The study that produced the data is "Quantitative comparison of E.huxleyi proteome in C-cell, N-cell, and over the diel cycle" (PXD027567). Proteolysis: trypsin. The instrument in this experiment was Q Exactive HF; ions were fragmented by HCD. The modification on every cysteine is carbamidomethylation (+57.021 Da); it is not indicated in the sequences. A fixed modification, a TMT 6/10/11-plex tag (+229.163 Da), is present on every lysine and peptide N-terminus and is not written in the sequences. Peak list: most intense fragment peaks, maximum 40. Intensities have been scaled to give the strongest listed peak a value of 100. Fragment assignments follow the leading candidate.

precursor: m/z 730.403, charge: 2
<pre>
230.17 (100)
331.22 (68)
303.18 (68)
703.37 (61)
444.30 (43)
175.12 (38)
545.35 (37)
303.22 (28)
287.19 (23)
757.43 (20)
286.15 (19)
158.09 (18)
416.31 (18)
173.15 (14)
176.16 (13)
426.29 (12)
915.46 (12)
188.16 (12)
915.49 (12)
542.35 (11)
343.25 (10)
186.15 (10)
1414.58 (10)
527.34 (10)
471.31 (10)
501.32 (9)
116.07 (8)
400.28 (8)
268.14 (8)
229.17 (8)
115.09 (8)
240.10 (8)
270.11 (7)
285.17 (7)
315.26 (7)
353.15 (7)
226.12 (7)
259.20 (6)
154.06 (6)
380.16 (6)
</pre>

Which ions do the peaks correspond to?
158.09	y1-NH3
175.12	y1
230.17	tag ion
270.11	internal PDG
285.17	y2-H2O
286.15	y2-NH3
303.18	y2
303.22	a1
331.22	b1
416.31	a2
426.29	b2-H2O
444.30	b2
527.34	b3-H2O
545.35	b3
703.37	y6
757.43	b5
915.46	y8
915.49	b7

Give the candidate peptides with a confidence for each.
TITPDGTLEQR
Match confidence: 99%
Other possibilities: -

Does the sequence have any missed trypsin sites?
It has none.

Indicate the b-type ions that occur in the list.
b1, b2, b3, b5 and b7.

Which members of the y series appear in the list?
y1, y2, y6 and y8.